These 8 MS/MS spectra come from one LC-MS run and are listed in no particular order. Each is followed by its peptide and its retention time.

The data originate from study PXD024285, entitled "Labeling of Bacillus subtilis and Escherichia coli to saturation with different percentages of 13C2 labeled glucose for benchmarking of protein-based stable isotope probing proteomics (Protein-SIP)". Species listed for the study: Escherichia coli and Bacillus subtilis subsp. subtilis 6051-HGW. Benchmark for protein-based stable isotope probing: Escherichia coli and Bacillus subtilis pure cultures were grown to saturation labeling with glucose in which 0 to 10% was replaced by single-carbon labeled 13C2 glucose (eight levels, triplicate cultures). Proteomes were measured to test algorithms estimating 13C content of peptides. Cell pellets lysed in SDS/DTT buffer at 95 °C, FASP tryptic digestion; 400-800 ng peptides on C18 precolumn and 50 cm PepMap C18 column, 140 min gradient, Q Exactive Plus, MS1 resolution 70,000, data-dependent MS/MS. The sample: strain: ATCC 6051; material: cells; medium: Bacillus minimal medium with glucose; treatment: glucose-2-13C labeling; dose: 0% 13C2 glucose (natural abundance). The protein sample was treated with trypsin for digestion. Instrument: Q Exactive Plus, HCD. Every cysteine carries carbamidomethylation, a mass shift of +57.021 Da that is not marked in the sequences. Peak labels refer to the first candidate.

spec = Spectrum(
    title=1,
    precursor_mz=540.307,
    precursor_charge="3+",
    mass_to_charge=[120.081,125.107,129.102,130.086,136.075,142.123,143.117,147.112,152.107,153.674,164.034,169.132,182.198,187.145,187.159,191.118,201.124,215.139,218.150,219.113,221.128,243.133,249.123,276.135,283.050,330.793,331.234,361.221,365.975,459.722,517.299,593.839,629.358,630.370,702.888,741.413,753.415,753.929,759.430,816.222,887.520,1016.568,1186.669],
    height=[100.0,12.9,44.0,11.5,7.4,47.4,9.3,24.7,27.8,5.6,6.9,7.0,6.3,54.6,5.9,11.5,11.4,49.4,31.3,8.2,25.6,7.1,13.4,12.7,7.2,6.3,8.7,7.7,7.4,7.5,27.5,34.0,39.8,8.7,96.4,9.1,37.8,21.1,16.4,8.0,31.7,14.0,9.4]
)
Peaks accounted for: 147.112 y1, 218.150 y2, 331.234 y3, 517.299 y5, 759.430 y7, 887.520 y8, 1016.568 y9, 1186.669 y11, 593.839 y11 2+, 629.358 y12 2+, 702.888 y13 2+, 753.415 y14 2+, 215.139 b2, 129.102 y1-H2O, 130.086 y1-NH3, 201.124 y2-NH3, 741.413 y7-H2O, 187.145 a2, 191.118 internal FA-CO, 219.113 internal FA, 221.128 internal TF-CO, 243.133 internal IE, 249.123 internal TF, 276.135 internal FAG, 120.081 imm(F)
Candidate: LTFAGIEKEIGELAK
How sure: near certain, 99%
Elution time: 98.8 minutes

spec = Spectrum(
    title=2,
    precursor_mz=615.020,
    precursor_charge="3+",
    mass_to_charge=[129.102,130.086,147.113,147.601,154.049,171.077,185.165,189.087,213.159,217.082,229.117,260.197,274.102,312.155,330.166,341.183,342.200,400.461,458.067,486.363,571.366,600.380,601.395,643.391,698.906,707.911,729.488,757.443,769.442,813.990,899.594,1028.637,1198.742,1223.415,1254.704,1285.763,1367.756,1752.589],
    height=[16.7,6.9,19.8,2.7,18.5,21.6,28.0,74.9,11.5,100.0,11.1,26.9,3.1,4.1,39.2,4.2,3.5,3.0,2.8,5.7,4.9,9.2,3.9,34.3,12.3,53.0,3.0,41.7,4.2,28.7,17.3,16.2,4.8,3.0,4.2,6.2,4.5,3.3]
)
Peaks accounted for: 147.113 y1, 260.197 y2, 486.363 y4, 601.395 y5, 729.488 y6, 899.594 y8, 1028.637 y9, 571.366 y10 2+, 1198.742 y11, 1285.763 y12, 643.391 y12 2+, 707.911 y13 2+, 757.443 y14 2+, 813.990 y15 2+, 217.082 b2, 330.166 b3, 129.102 y1-H2O, 130.086 y1-NH3, 698.906 y13-H2O 2+, 312.155 b3-H2O, 189.087 a2, 185.165 internal LV-CO, 213.159 internal LV, 229.117 internal VE, 274.102 internal ESG, 342.200 internal ELV
Candidate: SELVESGIEGLKDIILK
How sure: near certain, 99%
Elution time: 103.3 minutes

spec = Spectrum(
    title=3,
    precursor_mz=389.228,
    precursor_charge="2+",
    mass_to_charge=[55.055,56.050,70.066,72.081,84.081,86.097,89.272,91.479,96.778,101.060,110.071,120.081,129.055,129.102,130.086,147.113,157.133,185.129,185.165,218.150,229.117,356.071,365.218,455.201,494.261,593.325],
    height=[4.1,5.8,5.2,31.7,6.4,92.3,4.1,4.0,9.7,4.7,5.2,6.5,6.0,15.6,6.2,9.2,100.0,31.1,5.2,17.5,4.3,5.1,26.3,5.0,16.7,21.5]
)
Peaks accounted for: 147.113 y1, 218.150 y2, 365.218 y3, 494.261 y4, 593.325 y5, 185.129 b2, 129.102 y1-H2O, 130.086 y1-NH3, 157.133 a2, 229.117 internal VE, 72.081 imm(V), 84.081 imm(K-NH3), 86.097 imm(L/I), 120.081 imm(F)
Candidate: ALVEFAK
How sure: near certain, 99%
Elution time: 58.7 minutes

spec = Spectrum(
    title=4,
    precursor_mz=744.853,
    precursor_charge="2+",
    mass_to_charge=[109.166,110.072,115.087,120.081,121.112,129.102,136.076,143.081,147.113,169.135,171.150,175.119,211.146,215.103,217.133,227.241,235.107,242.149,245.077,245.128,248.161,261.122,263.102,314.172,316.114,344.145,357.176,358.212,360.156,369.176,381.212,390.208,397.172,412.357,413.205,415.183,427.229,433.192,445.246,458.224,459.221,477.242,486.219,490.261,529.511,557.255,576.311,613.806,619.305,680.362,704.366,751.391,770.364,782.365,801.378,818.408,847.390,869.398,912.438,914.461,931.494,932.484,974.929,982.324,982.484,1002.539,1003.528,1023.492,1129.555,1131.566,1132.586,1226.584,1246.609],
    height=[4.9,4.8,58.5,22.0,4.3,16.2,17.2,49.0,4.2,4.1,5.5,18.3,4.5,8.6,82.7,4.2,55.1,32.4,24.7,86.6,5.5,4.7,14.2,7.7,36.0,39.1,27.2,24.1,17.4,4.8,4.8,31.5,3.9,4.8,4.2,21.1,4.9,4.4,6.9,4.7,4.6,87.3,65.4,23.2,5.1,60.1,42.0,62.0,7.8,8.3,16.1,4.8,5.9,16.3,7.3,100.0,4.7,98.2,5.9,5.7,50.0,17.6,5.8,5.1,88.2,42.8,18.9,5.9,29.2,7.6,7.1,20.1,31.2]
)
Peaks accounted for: 147.113 y1, 248.161 y2, 490.261 y4, 619.305 y5, 782.365 y6, 869.398 y7, 982.484 y8, 1129.555 y9, 613.806 y10 2+, 263.102 b2, 360.156 b3, 129.102 y1-H2O, 358.212 y3-H2O, 235.107 a2, 445.246 internal PFLS, 120.081 imm(F), 136.076 imm(Y)
Candidate: DFPFLSYENQTK
How sure: near certain, 99%
Elution time: 94.9 minutes

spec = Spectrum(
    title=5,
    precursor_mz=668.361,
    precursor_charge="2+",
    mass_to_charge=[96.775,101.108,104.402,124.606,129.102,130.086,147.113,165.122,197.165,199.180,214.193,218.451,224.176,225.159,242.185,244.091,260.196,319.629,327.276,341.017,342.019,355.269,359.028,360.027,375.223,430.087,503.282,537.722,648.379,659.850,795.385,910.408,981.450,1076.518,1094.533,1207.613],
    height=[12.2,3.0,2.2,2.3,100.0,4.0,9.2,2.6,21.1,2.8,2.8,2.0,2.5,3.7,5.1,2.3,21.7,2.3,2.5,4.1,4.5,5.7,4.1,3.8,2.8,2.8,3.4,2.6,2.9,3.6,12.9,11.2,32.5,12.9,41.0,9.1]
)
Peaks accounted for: 147.113 y1, 260.196 y2, 375.223 y3, 503.282 y4, 795.385 y6, 910.408 y7, 981.450 y8, 1094.533 y9, 1207.613 y10, 242.185 b2, 355.269 b3, 1076.518 b9, 129.102 y1-H2O, 130.086 y1-NH3, 224.176 b2-H2O, 225.159 b2-NH3, 101.108 a1, 214.193 a2, 327.276 a3, 659.850 p-NH3 2+, 244.091 internal QD
Candidate: KIIADYEQDLK
How sure: near certain, 99%
Elution time: 56.3 minutes

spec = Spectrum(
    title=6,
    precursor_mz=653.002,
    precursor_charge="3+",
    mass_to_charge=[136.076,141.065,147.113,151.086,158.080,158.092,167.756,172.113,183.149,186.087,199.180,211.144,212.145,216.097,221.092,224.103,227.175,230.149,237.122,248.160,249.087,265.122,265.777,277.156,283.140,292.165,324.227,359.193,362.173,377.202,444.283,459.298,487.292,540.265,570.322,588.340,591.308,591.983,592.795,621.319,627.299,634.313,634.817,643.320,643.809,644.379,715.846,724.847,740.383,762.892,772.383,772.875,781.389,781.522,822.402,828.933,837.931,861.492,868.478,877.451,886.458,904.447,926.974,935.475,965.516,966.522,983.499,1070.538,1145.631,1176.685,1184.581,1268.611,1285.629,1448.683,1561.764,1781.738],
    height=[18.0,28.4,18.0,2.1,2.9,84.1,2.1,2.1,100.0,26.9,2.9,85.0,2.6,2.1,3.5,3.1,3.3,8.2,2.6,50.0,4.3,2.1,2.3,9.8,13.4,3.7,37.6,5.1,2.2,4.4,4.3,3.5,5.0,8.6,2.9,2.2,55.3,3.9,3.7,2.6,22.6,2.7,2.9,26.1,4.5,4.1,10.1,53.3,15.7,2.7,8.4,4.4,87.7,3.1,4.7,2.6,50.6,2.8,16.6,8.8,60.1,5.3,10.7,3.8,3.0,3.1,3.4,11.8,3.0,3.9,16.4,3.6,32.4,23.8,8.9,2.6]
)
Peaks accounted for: 147.113 y1, 248.160 y2, 377.202 y3, 540.265 y4, 627.299 y5, 740.383 y6, 868.478 y7, 983.499 y8, 1070.538 y9, 1184.581 y10, 592.795 y10 2+, 1285.629 y11, 643.320 y11 2+, 1448.683 y12, 724.847 y12 2+, 1561.764 y13, 781.389 y13 2+, 837.931 y14 2+, 886.458 y15 2+, 591.308 y15 3+, 186.087 b2, 283.140 b3, 230.149 y2-H2O, 359.193 y3-H2O, 1268.611 y11-NH3, 634.313 y11-H2O 2+, 715.846 y12-H2O 2+, 772.383 y13-H2O 2+, 772.875 y13-NH3 2+, 828.933 y14-H2O 2+, 877.451 y15-H2O 2+, 158.092 a2, 183.149 internal PL-CO, 199.180 internal LL-CO, 211.144 internal PL, 216.097 internal TN, 227.175 internal LL, 277.156 internal LY, 324.227 internal PLL, 487.292 internal PLLY, 588.340 internal PLLYT, 136.076 imm(Y), 212.145 internal PL isotope, 634.817 y11-H2O 2+ isotope
Candidate: NAPLLYTNSDKLSYETK
How sure: near certain, 99%
Elution time: 64.7 minutes

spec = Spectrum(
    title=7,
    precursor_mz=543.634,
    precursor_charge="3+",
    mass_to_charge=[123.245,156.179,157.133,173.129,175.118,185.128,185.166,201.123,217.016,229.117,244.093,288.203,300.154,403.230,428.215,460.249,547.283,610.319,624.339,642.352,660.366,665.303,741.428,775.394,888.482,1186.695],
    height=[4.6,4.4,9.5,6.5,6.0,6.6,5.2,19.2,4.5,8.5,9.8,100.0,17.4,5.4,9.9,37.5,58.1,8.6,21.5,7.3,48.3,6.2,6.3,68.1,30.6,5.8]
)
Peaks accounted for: 175.118 y1, 288.203 y2, 403.230 y3, 460.249 y4, 547.283 y5, 660.366 y6, 775.394 y7, 888.482 y8, 185.128 b2, 300.154 b3, 428.215 b5, 642.352 b7, 624.339 b7-H2O, 157.133 a2, 173.129 internal TV-CO, 201.123 internal TV, 229.117 internal ID, 244.093 internal DAG
Candidate: LADAGITVIDLSGDLR
How sure: near certain, 99%
Elution time: 99.9 minutes

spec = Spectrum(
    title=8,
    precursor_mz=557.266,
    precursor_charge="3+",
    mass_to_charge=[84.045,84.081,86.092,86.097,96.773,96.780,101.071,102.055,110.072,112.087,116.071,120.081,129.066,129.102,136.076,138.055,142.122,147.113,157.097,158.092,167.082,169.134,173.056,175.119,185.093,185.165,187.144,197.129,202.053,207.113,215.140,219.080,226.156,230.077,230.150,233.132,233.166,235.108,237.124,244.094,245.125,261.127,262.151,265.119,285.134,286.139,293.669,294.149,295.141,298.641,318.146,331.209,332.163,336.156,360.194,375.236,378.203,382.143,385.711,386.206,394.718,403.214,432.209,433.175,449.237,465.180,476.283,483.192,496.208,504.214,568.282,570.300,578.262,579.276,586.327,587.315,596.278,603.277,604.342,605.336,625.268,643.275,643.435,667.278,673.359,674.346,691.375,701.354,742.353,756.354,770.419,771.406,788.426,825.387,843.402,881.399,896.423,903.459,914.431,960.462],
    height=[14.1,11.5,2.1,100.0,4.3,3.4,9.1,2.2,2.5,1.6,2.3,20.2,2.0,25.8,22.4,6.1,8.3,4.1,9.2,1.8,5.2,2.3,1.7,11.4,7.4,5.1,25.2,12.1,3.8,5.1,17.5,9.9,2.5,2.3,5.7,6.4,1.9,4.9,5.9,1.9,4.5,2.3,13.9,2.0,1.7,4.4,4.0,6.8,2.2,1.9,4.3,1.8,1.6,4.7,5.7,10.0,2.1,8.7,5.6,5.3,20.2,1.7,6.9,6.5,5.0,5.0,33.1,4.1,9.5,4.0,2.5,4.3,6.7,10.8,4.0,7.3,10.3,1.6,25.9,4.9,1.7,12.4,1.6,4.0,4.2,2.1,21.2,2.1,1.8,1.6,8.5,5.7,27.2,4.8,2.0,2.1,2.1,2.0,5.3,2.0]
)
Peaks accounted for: 147.113 y1, 294.149 y2, 496.208 y4, 643.275 y5, 756.354 y6, 215.140 b2, 570.300 b5, 742.353 b7, 843.402 b8, 914.431 b9, 129.102 y1-H2O, 230.150 y2-CH4SO, 432.209 y4-CH4SO, 579.276 y5-CH4SO, 625.268 y5-H2O, 197.129 b2-H2O, 825.387 b8-H2O, 896.423 b9-H2O, 187.144 a2, 244.094 internal AGD, 84.081 imm(K-NH3), 86.097 imm(L/I), 110.072 imm(H), 120.081 imm(F)
Candidate: TIFHAGDTALFSDM[+15.9949]K
How sure: near certain, 99%
Elution time: 70.5 minutes